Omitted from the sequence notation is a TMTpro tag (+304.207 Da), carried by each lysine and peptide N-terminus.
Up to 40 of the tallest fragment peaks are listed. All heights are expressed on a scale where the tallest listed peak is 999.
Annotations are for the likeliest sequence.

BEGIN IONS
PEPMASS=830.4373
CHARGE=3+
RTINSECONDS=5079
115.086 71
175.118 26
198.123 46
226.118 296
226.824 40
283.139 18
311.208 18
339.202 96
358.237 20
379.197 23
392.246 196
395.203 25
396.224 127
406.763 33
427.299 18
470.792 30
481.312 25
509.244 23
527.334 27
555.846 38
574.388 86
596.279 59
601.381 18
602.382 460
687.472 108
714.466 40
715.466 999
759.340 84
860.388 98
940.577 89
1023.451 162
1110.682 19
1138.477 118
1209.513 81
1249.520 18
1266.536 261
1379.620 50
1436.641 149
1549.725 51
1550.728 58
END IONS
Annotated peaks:
- y1 +R, 175.118
- y3 +GY, 395.203
- y4 +N, 509.244
- y5 +S, 596.279
- y6 +Y, 759.340
- y7 +T, 860.388
- y8 +Y, 1023.451
- y9 +D, 1138.477
- y10 +A, 1209.513
- y11 +G, 1266.536
- y12 +L, 1379.620
- y13 +G, 1436.641
- y14 +L, 1549.725
- b1 +S, 392.246
- b3 +PL, 602.382
- b4 +L, 715.466
- b6 +PQ, 940.577
- b8 +LG, 1110.682
- y11-17, 1249.520
- a3, 574.388
- a4, 687.472
- internal PQ-28, 198.123
- internal PQ, 226.118
- internal LPQ, 339.202
- internal PQLG, 396.224
- y14 iso1, 1550.728
Call: SPLLPQLGLGADYTYSNGYR (99%)
PTMs: only the fixed ones | Chemical formula: C107[13C]7H174N26[15N]2O34 | Bonds covered: 16 of 19

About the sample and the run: Proteolytic enzyme: trypsin. Spectra were acquired on Orbitrap Fusion Lumos.